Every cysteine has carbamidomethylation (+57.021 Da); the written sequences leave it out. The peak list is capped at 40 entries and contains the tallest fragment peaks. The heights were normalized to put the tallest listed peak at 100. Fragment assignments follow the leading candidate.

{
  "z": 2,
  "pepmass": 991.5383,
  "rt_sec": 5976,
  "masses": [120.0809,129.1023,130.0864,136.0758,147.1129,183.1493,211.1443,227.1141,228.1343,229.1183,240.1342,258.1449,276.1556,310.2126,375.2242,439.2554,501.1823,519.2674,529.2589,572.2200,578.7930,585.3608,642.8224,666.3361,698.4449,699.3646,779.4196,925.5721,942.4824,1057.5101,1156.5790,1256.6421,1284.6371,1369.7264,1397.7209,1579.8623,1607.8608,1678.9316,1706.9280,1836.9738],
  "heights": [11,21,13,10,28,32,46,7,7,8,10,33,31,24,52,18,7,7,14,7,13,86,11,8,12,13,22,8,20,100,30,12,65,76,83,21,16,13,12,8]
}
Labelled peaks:
m/z 147.1129: y(1) +K
m/z 276.1556: y(2) +E
m/z 375.2242: y(3) +V
m/z 585.3608: y(5) +PI
m/z 698.4449: y(6) +L
m/z 925.5721: y(8) +VQ
m/z 519.2674: b(4)
m/z 666.3361: b(5) +F
m/z 779.4196: b(6) +L
m/z 942.4824: b(7) +Y
m/z 1057.5101: b(8) +D
m/z 529.2589: b(8)^2+
m/z 1156.5790: b(9) +V
m/z 578.7930: b(9)^2+
m/z 1284.6371: b(10) +Q
m/z 642.8224: b(10)^2+
m/z 1397.7209: b(11) +L
m/z 699.3646: b(11)^2+
m/z 1607.8608: b(13) +PI
m/z 1706.9280: b(14) +V
m/z 129.1023: y(1)-18
m/z 130.0864: y(1)-17
m/z 258.1449: y(2)-18
m/z 227.1141: b(2)-17
m/z 1256.6421: a(10)
m/z 1369.7264: a(11)
m/z 1579.8623: a(13)
m/z 1678.9316: a(14)
m/z 183.1493: int(LP-28)
m/z 211.1443: int(LP)
m/z 228.1343: int(VQ)
m/z 229.1183: int(VE)
m/z 310.2126: int(PIV)
m/z 439.2554: int(PIVE)
m/z 120.0809: imm(F)
m/z 136.0758: imm(Y)
Proposed sequence: SRFQFLYDVQLPIVEK (confidence 99%)
Bonds covered: 11 of 15
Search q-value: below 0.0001
Protein match: Monofunctional C1-tetrahydrofolate synthase, mitochondrial (Mthfd1l, Q3V3R1)
Residues: 852-867

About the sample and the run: Sample source (organism): Mus musculus. Recorded for this sample: strain: Min6; material: pancreatic beta cell line cells; treatment: anti-Flag pull-down; extract: Flag immunoprecipitation eluate. Digestion: trypsin. How were the spectra acquired? On Orbitrap Fusion Lumos, using HCD.